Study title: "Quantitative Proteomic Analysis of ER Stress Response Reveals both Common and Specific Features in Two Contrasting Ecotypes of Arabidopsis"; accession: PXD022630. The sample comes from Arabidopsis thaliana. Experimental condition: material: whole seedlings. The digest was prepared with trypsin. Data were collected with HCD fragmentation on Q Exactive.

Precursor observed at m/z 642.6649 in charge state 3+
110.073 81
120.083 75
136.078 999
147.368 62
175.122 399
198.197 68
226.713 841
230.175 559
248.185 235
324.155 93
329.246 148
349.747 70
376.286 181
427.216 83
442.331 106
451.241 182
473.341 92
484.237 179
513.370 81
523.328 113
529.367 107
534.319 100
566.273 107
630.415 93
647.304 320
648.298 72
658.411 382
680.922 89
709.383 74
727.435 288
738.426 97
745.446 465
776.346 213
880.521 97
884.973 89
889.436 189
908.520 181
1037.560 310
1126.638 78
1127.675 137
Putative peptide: [TMT6plex]-VISESYELEYGHDR [confident, 99%]
Mods: a TMT 6/10/11-plex tag on the N-terminus
Precursor mass error: +18.6 ppm
Matched intensity: 66%
Bonds covered: 12 of 13
Fragment annotation: 110.073 [immonium H], 136.078 [immonium Y], 175.122 [y1], 230.175 [whole tag], 324.155 [y5(2+)], 329.246 [b1], 427.216 [y3], 442.331 [b2], 484.237 [y4], 529.367 [b3], 630.415 [a4], 647.304 [y5], 648.298 [y5 13C], 658.411 [b4], 727.435 [b5-H2O], 745.446 [b5], 776.346 [y6], 880.521 [a6], 889.436 [y7], 908.520 [b6], 1037.560 [b7]